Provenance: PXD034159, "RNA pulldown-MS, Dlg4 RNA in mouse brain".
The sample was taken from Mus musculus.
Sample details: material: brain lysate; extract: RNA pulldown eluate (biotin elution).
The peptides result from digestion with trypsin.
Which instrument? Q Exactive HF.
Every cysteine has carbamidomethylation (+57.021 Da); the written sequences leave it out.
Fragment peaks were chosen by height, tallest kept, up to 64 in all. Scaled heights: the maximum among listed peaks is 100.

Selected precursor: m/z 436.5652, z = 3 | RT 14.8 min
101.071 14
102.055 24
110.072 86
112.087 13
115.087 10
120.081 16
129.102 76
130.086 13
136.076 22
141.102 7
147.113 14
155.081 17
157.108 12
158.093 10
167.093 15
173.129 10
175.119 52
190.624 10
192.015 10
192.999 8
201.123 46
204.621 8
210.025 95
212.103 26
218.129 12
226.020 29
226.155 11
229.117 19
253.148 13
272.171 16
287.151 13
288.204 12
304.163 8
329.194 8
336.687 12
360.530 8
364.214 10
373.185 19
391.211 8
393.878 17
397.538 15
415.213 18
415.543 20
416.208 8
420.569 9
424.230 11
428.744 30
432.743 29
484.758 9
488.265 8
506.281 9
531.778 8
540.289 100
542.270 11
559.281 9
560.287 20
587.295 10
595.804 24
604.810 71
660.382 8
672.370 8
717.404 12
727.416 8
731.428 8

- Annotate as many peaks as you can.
  175.119 -> y1 +R, 272.171 -> y2 +P, 727.416 -> y6, 364.214 -> y6^2, 432.743 -> y7^2 +H, 540.289 -> y9^2 +SQ, 360.530 -> y9^3, 604.810 -> y10^2 +E, 229.117 -> b2 +VE, 157.108 -> y1-H2O, 158.093 -> y1-NH3, 424.230 -> y7-NH3^2, 531.778 -> y9-NH3^2, 595.804 -> y10-H2O^2, 201.123 -> a2, 101.071 -> imm Q, 102.055 -> imm E, 110.072 -> imm H, 112.087 -> imm R-NH3

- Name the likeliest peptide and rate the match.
  VESQHGIERPR (confidence 0.99)